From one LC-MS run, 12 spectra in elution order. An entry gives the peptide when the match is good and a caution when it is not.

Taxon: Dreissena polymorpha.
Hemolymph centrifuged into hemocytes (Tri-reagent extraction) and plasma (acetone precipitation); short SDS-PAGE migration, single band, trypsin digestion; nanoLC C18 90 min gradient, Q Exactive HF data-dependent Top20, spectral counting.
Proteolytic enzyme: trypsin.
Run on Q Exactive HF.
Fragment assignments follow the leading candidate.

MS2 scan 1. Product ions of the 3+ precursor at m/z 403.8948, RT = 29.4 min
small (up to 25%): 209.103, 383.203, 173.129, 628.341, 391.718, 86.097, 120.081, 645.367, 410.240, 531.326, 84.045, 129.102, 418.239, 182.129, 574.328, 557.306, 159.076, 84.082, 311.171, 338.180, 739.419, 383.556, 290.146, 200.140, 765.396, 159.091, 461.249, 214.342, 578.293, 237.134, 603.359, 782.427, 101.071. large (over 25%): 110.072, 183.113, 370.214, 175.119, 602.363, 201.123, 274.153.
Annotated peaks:
  175.119 y1
  290.146 y2
  461.249 y3
  574.328 y4
  645.367 y5
  782.427 y6
  391.718 y6++
  557.306 y4-NH3
  628.341 y5-NH3
  765.396 y6-NH3
  383.203 y6-NH3++
  311.171 b3-H2O
  410.240 b4-H2O
  274.153 b5-H2O++
  101.071 a1
  200.140 a2
  173.129 internal VT-CO
  183.113 internal VT-H2O
  201.123 internal VT
  209.103 internal HA
  237.134 internal VH
  338.180 internal TVH
  84.045 Q-NH3 immonium
  86.097 L/I immonium
  110.072 H immonium
Top candidate: QVTVHALK[Carbamyl]DR 85%
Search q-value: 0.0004

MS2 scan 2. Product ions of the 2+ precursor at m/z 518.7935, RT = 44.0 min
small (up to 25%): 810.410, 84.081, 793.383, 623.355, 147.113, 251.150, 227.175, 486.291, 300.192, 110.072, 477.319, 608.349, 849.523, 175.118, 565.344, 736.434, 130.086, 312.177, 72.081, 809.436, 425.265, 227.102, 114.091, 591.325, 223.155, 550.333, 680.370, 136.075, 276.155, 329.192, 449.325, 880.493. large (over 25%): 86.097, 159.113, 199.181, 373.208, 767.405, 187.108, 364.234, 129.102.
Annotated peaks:
  175.118 y1
  608.349 y4
  810.410 y6
  227.175 b2
  329.192 y2-NH3
  591.325 y4-NH3
  793.383 y6-NH3
  199.181 a2
  72.081 V immonium
  86.097 L/I immonium
  136.075 Y immonium
Top candidate: LISDYVK[Carbamyl]R 40%

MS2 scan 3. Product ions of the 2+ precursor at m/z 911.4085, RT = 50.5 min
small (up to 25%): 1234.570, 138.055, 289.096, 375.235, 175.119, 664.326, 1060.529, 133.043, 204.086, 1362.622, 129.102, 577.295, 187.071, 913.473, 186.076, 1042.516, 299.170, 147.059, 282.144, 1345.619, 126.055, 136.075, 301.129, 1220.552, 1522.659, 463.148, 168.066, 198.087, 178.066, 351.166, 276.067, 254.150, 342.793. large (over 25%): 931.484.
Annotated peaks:
  175.119 y1
  375.235 y3
  577.295 y5
  664.326 y6
  931.484 y9
  1060.529 y10
  1234.570 y11
  1362.622 y12
  1522.659 y13
  187.071 b2
  913.473 y9-H2O
  1042.516 y10-H2O
  1345.619 y12-NH3
  282.144 b3-H2O
  289.096 internal C[Carbamidomethyl]Q
  133.043 C(cam) immonium
Top candidate: EGIC[Carbamidomethyl]QC[Propionamide]EPGLSSDSLR 90%
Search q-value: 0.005

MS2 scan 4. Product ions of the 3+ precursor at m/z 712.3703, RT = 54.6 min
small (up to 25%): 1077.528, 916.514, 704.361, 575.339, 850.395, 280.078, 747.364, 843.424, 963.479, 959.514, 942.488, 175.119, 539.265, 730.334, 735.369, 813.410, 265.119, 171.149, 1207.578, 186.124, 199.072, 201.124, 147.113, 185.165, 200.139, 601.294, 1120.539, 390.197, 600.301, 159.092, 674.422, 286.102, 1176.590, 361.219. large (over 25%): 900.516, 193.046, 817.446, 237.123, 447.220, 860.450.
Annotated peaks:
  147.113 y1
  390.197 y3
  447.220 y4
  747.364 y6
  860.450 y7
  959.514 y8
  265.119 b2
  735.369 b6
  850.395 b7
  963.479 b8
  1077.528 b9
  539.265 b9++
  1176.590 b10
  601.294 y5-NH3
  730.334 y6-NH3
  843.424 y7-NH3
  942.488 y8-NH3
  237.123 a2
Top candidate: TYNKEVDLNVVIEK[Carbamyl]GNEK 90%
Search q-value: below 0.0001

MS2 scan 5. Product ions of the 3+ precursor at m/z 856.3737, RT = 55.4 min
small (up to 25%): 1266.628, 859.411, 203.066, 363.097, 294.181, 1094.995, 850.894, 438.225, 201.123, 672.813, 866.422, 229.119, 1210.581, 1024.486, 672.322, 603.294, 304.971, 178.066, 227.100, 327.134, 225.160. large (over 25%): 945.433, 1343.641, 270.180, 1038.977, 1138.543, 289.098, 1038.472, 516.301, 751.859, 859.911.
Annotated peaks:
  516.301 y4
  438.225 y7++
  751.859 y12++
  859.411 y14++
  945.433 y16++
  1038.472 y17++
  203.066 b2
  363.097 b3
  850.894 y14-NH3++
  859.911 y14++ iso1
  1038.977 y17++ iso1
Top candidate: SDC[Carbamidomethyl]QWGDQSPELC[Carbamidomethyl]QPFDANRR picked at isotope +1 90%
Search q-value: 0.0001

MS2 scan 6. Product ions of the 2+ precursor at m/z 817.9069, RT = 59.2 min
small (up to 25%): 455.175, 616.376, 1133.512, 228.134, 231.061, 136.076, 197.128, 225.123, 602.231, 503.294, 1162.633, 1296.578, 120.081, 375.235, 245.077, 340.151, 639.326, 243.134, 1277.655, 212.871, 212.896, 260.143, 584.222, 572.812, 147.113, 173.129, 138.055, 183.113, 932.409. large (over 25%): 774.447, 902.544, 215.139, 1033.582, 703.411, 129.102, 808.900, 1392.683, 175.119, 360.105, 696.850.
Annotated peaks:
  175.119 y1
  375.235 y3
  503.294 y4
  616.376 y5
  703.411 y6
  774.447 y7
  902.544 y8
  1033.582 y9
  1162.633 y10
  1277.655 y11
  639.326 y11++
  1392.683 y12
  696.850 y12++
  243.134 b2
  602.231 b5
  932.409 b8
  572.812 y10-H2O++
  225.123 b2-H2O
  340.151 b3-H2O
  455.175 b4-H2O
  584.222 b5-H2O
  215.139 a2
  808.900 precursor-H2O++
  231.061 internal DD
  245.077 internal DE
  260.143 internal MK
  360.105 internal DDE
Top candidate: EIDDEMKASLQSLR 75%

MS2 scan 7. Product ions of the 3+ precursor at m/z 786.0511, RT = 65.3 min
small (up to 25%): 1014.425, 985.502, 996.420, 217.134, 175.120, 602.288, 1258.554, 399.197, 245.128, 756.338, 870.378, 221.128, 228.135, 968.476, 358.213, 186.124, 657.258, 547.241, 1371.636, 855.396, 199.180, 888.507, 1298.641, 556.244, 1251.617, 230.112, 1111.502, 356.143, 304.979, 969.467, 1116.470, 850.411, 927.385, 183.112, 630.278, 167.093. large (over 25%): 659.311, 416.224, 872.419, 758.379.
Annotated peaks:
  175.120 y1
  416.224 y4
  602.288 y6
  659.311 y7
  758.379 y8
  872.419 y9
  985.502 y10
  657.258 b5
  756.338 b6
  870.378 b7
  927.385 b8
  1014.425 b9
  1111.502 b10
  556.244 b10++
  1258.554 b11
  1371.636 b12
  399.197 y4-NH3
  855.396 y9-NH3
  968.476 y10-NH3
  996.420 b9-H2O
  547.241 b10-H2O++
  217.134 internal PF-CO
  228.135 internal LN
  245.128 internal PF
  358.213 internal PFL
Top candidate: FADEH[Carbamidomethyl]VNGSPFLLNVGGEPSGR 60%; else FADE[Carbamidomethyl]HVNGSPFLLNVGGEPSGR 5%
The peaks do not settle the modification site.

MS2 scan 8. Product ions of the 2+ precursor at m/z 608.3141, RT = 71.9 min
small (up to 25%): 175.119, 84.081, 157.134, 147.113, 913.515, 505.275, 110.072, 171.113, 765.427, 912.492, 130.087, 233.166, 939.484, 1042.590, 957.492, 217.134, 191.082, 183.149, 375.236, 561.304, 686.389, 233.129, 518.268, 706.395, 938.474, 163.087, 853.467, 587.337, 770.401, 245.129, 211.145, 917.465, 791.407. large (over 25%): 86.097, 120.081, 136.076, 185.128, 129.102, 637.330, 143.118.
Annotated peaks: no assignments
Top candidate: unknown

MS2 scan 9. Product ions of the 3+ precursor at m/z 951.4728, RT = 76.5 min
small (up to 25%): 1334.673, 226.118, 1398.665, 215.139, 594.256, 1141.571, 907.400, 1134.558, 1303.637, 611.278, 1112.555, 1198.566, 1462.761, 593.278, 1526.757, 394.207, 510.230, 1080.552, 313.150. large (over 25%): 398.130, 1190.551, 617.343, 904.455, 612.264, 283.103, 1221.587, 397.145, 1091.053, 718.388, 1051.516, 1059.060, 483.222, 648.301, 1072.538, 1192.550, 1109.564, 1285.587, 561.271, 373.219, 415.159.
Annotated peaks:
  373.219 y3
  617.343 y5
  718.388 y6
  904.455 y8
  1051.516 y9
  1198.566 y10
  1285.587 y11
  1398.665 y12
  1526.757 y13
  1112.555 y19++
  415.159 b4
  1134.558 y10-CH4SO
  1221.587 y11-CH4SO
  1334.673 y12-CH4SO
  1462.761 y13-CH4SO
  1080.552 y19-CH4SO++
  283.103 b3-NH3
  397.145 b4-H2O
  398.130 b4-NH3
  510.230 b5-H2O
  611.278 b6-H2O
  612.264 b6-NH3
  215.139 internal IT
  226.118 internal PQ
  313.150 internal PQS
Top candidate: QGNDITPQSVK[Carbamyl]DKLSM[Oxidation]FGETPFPTR 25%; else QGNDITPQSVKDK[Carbamyl]LSM[Oxidation]FGETPFPTR 15%
The peaks do not settle the modification site.

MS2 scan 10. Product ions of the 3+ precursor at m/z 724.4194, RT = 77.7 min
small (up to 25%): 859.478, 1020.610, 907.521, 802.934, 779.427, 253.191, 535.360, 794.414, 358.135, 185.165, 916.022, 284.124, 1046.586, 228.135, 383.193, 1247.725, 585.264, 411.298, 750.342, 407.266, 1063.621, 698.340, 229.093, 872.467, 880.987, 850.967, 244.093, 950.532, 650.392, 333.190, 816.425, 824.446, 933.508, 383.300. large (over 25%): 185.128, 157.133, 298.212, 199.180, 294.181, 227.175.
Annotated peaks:
  294.181 y2
  407.266 y3
  535.360 y4
  650.392 y5
  779.427 y6
  950.532 y7
  1063.621 y8
  824.446 y13++
  880.987 y14++
  185.128 b2
  298.212 b3
  411.298 b4
  933.508 y7-NH3
  1046.586 y8-NH3
  872.467 y14-NH3++
  157.133 a2
  383.300 a4
  199.180 internal LL-CO
  227.175 internal LL
  228.135 internal LN
  229.093 internal NN
  244.093 internal NE
  358.135 internal NNE
Top candidate: ALLLLNNENILK[Carbamyl]EDKIFK 55%

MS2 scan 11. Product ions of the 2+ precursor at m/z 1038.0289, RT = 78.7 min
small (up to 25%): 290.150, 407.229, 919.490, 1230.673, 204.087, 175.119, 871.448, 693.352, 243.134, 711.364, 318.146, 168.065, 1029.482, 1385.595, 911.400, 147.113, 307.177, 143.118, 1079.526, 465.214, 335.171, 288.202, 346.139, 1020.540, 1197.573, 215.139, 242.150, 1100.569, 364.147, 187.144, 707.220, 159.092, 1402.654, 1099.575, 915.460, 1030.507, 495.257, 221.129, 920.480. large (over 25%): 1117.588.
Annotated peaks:
  147.113 y1
  407.229 y3
  919.490 y8
  1020.540 y9
  1117.588 y10
  1230.673 y11
  335.171 b2
  1099.575 y10-H2O
  1100.569 y10-NH3
  318.146 b2-NH3
  465.214 b3-NH3
  307.177 a2
  346.139 internal FDT-H2O
  364.147 internal FDT
Top candidate: K[Carbamyl]YFDTFIPTPTNSLPYK 35%

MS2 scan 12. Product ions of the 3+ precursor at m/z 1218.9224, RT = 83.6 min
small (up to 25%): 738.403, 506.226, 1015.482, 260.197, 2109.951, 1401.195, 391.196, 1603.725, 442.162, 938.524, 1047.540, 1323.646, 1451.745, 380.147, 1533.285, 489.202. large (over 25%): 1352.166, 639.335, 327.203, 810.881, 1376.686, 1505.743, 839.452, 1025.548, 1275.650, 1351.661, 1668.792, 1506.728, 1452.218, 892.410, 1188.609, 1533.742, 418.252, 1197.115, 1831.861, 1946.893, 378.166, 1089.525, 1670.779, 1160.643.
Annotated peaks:
  418.252 y3
  810.881 y14++
  892.410 y15++
  1015.482 y17++
  1323.646 y23++
  1352.166 y24++
  1452.218 y26++
  1533.742 y27++
  1670.779 y30++
  1603.725 y14-NH3
Top candidate: INSGGC[Carbamidomethyl]YTVGGQ[Deamidated]GLLFFVYPSNGNFEVWGDSRR 75%; else INSGGC[Carbamidomethyl]YTVGGQGLLFFVYPSNGNFEVWGDSRR picked at isotope +1 15%
The 1 Da shift has two readings: isotope or deamidation.